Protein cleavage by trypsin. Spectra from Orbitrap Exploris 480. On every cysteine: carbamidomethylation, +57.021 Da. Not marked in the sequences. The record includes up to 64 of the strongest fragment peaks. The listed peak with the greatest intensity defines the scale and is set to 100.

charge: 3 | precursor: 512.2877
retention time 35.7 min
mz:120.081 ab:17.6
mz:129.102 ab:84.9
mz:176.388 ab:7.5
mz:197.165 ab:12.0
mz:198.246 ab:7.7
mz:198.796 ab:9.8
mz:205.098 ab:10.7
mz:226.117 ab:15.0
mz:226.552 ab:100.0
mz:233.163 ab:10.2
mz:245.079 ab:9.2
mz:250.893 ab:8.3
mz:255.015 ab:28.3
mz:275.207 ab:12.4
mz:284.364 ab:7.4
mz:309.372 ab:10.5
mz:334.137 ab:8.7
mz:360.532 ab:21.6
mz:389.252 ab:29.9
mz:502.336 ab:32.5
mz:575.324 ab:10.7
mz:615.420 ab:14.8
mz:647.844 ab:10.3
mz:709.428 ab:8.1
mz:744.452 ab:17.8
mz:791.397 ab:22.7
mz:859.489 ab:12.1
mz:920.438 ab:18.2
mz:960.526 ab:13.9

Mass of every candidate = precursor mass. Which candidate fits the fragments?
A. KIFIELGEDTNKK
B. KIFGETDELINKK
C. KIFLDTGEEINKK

B, KIFGETDELINKK. How many b and y ions match? 5 for A, 10 for B and 3 for C.

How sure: high
Explained peaks:
mz,ion
120.08,immonium F
129.10,y1-H2O
275.21,y2
334.14,internal FGE
389.25,b3
502.34,y4
575.32,b5
615.42,y5
744.45,y6
791.40,b7
859.49,y7
920.44,b8
960.53,y8